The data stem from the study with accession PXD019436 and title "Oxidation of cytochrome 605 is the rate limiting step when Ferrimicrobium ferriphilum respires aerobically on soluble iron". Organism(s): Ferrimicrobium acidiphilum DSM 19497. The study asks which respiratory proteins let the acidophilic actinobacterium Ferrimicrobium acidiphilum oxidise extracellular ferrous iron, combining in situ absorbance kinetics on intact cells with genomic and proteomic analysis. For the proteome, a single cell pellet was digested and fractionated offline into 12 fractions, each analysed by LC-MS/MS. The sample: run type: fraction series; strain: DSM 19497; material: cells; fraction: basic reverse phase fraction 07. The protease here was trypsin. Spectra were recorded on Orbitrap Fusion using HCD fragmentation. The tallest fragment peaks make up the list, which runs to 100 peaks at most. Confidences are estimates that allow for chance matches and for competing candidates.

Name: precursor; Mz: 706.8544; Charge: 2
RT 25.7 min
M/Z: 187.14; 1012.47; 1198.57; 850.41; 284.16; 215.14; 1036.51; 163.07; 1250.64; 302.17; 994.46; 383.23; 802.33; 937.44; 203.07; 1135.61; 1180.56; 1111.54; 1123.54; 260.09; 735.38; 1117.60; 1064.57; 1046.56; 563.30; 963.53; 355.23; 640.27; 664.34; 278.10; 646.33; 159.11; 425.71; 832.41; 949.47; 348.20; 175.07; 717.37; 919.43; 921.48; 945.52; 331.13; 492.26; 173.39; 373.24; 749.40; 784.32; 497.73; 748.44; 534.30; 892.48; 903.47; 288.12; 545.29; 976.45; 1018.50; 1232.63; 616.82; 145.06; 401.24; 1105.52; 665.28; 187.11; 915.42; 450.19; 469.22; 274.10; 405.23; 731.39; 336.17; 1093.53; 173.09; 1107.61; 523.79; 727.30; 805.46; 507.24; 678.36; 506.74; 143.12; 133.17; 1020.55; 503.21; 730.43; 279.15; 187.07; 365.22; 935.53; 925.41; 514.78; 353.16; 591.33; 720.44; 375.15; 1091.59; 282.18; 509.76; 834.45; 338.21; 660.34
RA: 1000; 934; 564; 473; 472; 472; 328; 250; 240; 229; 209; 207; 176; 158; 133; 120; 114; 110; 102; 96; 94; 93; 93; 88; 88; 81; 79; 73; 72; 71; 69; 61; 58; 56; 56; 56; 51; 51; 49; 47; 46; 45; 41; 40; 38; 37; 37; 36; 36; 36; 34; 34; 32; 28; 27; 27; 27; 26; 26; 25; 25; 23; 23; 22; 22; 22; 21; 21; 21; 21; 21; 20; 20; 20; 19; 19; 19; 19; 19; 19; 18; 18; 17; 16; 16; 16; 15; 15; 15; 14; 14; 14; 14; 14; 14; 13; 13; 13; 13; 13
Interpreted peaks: -
Suggested sequence: no reliable match
Observed mass: 1411.694 Da